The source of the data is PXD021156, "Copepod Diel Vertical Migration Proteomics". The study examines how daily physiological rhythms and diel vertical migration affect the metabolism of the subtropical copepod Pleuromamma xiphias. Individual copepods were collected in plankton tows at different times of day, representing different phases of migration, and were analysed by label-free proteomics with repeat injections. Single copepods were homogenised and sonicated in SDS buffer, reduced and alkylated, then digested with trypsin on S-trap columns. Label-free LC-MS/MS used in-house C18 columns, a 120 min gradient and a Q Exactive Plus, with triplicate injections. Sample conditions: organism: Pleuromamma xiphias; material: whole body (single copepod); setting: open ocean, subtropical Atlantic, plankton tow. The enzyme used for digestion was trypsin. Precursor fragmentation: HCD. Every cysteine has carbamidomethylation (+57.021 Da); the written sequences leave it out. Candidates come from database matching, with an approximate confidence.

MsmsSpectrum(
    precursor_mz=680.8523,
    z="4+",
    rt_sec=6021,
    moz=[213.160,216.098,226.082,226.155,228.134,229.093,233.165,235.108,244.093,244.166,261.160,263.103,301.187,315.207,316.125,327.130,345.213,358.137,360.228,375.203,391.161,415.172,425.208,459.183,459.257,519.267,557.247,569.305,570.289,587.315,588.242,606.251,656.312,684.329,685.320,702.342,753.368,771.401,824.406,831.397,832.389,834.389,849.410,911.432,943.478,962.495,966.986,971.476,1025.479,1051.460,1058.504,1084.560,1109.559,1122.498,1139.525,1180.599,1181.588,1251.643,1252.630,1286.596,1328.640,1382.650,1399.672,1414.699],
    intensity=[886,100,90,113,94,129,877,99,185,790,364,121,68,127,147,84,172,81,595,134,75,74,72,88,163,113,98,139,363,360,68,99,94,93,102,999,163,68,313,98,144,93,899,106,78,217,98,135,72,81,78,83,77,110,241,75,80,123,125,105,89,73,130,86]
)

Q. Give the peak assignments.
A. 244.166 [y2]; 345.213 [y3]; 459.257 [y4]; 587.315 [y5]; 702.342 [y6]; 849.410 [y7]; 425.208 [y7²⁺]; 962.495 [y8]; 1109.559 [y9]; 1180.599 [y10]; 1251.643 [y11]; 1414.699 [y12]; 966.986 [y17²⁺]; 213.160 [b2]; 360.228 [b3]; 226.155 [y2-H2O]; 569.305 [y5-H2O]; 570.289 [y5-NH3]; 684.329 [y6-H2O]; 685.320 [y6-NH3]; 831.397 [y7-H2O]; 832.389 [y7-NH3]; 824.406 [y14-H2O²⁺]; 771.401 [b7-NH3]; 216.098 [int. NT]; 228.134 [int. IN]; 229.093 [int. NN]; 233.165 [int. IF-CO]; 235.108 [int. YA]; 244.093 [int. DQ]; 261.160 [int. IF]; 263.103 [int. FD]; 316.125 [int. NNS]; 358.137 [int. DQN]; 375.203 [int. FIN]; 391.161 [int. FDQ]; 415.172 [int. NHY]; 459.183 [int. DQNT]; 519.267 [int. PAVNH]

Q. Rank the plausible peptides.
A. VIFINNSPAVNHYAAFLFDQNTPK [very strong]

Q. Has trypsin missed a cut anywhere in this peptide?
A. Count: 0.

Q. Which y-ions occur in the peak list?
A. y2, y3, y4, y5, y6, y7, y8, y9, y10, y11, y12 and y17.